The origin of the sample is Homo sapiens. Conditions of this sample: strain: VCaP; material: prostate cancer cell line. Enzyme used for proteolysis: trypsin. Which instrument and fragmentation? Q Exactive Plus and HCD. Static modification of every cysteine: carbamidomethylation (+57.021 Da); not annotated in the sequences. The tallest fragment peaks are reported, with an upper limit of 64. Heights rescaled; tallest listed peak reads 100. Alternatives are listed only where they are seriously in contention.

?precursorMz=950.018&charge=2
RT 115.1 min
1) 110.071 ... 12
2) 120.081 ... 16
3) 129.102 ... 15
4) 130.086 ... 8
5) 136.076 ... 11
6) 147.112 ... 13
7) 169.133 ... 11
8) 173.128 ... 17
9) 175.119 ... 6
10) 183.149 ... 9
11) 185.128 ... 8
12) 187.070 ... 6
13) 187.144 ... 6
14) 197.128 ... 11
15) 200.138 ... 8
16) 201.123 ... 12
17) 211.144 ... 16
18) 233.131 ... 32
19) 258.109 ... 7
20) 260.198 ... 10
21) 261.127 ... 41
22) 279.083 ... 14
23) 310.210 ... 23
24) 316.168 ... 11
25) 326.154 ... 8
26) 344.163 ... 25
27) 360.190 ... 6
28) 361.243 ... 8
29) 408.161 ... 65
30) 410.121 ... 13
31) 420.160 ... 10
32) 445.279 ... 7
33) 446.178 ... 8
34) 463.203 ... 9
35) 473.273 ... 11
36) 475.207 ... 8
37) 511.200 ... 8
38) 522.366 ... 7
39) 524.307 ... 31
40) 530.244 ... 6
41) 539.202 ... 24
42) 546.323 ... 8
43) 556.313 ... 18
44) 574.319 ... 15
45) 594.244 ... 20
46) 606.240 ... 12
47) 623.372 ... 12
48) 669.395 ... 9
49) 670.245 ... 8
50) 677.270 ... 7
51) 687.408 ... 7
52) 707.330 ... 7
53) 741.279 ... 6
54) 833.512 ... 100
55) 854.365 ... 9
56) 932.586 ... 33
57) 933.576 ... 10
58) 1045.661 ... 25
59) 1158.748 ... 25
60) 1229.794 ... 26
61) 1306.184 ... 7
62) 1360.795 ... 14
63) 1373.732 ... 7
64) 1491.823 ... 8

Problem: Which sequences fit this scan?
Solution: M(ox)LM(ox)MMALLVPLVYTIK (0.95)

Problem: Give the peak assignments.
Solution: 129.102 (y1-H2O) | 130.086 (y1-NH3) | 136.076 (Y immonium) | 147.112 (y1) | 183.149 (internal PL-CO) | 185.128 (internal AL) | 197.128 (b2-CH4SO) | 211.144 (internal PL) | 233.131 (a2) | 260.198 (y2) | 261.127 (b2) | 279.083 (internal M(ox)M) | 310.210 (internal LVP) | 316.168 (internal MAL) | 344.163 (b3-CH4SO) | 361.243 (y3) | 408.161 (b3) | 410.121 (internal M(ox)MM) | 473.273 (internal PLVY) | 475.207 (b4-CH4SO) | 524.307 (y4) | 539.202 (b4) | 574.319 (internal PLVYT) | 606.240 (b5-CH4SO) | 623.372 (y5) | 670.245 (b5) | 687.408 (internal PLVYTI) | 741.279 (b6) | 833.512 (y7) | 854.365 (b7) | 932.586 (y8) | 1045.661 (y9) | 1158.748 (y10) | 1229.794 (y11)